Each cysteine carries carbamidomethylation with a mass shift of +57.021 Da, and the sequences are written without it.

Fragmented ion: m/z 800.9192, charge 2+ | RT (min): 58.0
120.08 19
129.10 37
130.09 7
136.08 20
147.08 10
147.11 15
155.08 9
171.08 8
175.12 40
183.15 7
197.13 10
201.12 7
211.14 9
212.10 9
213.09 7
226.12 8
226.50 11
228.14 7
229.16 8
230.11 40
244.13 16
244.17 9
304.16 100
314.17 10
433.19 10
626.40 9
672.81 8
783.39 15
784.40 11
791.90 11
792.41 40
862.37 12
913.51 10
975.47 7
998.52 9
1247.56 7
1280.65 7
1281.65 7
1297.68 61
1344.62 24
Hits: {"RITQLEQELADER": 0.90}
Elemental formula: C66H113N21O25; Monoisotopic mass: 1599.8216 Da; Share of listed intensity explained: 50%; Backbone bonds with an ion: 3 of 12; Source protein: Protein CASP (SEUCBS140593_001479, A0ABP0AYJ0); Residues: 546-558; Order taken from the database: R1-E8, L9-D11
Annotated peaks:
  175.12 y1
  212.10 int(TQ-H2O)
  230.11 int(TQ)
  304.16 y2
  314.17 int(ELA)
  791.90 parent-H2O++
  792.41 parent-NH3++
  998.52 b8
  1280.65 b11-NH3
  1281.65 b11-NH3 isotope
  1297.68 b11

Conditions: This one is from Sporothrix sp. The peptides come from proteins digested with trypsin. Mass spectrometer Orbitrap Exploris 480, fragmentation HCD.